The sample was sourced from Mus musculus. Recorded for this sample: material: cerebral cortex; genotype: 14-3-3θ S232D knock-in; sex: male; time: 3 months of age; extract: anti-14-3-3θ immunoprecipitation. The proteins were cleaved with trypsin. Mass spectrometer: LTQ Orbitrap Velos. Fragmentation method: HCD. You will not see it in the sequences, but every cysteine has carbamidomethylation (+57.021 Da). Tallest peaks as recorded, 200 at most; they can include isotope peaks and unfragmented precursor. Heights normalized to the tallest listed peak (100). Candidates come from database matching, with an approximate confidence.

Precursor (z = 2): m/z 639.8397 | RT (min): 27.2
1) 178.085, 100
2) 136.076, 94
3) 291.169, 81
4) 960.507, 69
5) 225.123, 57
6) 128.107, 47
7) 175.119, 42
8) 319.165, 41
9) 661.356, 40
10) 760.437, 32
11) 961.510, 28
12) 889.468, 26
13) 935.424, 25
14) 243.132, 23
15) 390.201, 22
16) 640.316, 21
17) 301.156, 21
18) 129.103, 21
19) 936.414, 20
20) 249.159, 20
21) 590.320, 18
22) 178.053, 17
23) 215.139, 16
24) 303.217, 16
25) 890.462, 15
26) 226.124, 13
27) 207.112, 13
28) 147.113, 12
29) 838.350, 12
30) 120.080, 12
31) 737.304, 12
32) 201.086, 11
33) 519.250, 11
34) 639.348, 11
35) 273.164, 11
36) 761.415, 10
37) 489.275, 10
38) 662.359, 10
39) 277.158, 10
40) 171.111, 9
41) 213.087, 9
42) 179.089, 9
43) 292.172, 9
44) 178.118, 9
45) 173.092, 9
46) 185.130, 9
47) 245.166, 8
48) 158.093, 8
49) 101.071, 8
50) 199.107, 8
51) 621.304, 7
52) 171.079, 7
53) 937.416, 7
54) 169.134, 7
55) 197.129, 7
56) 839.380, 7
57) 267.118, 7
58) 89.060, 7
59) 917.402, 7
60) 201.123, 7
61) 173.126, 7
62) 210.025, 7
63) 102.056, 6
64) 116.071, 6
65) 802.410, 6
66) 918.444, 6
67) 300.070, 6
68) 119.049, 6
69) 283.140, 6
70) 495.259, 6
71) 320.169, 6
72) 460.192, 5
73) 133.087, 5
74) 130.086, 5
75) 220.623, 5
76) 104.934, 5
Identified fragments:
* 175.119 = y1 +R
* 303.217 = y2 +K
* 489.275 = y4 +GE
* 590.320 = y5 +T
* 661.356 = y6 +A
* 760.437 = y7 +V
* 889.468 = y8 +E
* 960.507 = y9 +A
* 319.165 = b2 +(ac)-YL
* 390.201 = b3 +A
* 519.250 = b4 +E
* 158.093 = y1-NH3
* 301.156 = b2-H2O
* 178.085 = a1
* 291.169 = a2
* 171.111 = internal VA
* 173.092 = internal AT
* 185.130 = internal LA
* 201.086 = internal AE
* 102.056 = immonium E
* 136.076 = immonium Y
* 179.089 = a1 isotope
* 292.172 = a2 isotope
* 320.169 = b2 isotope
* 662.359 = y6 isotope
* 961.510 = y9 isotope
Top hit: (ac)-YLAEVATGEKR
Probability correct: 80%
Runners-up: other (20%)
Neutral mass: 1277.665 Da